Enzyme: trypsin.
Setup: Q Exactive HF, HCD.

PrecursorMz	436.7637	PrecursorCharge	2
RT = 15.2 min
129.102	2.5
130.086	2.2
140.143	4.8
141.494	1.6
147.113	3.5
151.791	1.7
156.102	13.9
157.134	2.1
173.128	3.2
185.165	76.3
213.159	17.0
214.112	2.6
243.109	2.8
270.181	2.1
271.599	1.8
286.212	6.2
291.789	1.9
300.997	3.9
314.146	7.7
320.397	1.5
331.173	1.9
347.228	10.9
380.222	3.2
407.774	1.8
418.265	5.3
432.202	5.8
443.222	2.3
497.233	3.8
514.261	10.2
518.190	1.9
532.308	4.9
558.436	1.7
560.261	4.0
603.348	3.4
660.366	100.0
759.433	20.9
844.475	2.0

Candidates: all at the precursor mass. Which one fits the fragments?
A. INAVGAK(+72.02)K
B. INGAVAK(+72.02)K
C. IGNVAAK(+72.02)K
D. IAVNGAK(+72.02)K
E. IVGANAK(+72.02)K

E.

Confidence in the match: 0.90
Assigned peaks:
m/z 660.366: y(6)
m/z 185.165: a(2)
m/z 759.433: y(7)
m/z 213.159: b(2)
m/z 347.228: y(2)
m/z 314.146: int. GANA
m/z 418.265: y(3)
m/z 532.308: y(4)
m/z 147.113: y(1)
m/z 603.348: y(5)
m/z 380.222: y(7)^2
m/z 243.109: int. GAN
m/z 129.102: y(1)-18
m/z 130.086: y(1)-17
m/z 270.181: b(3)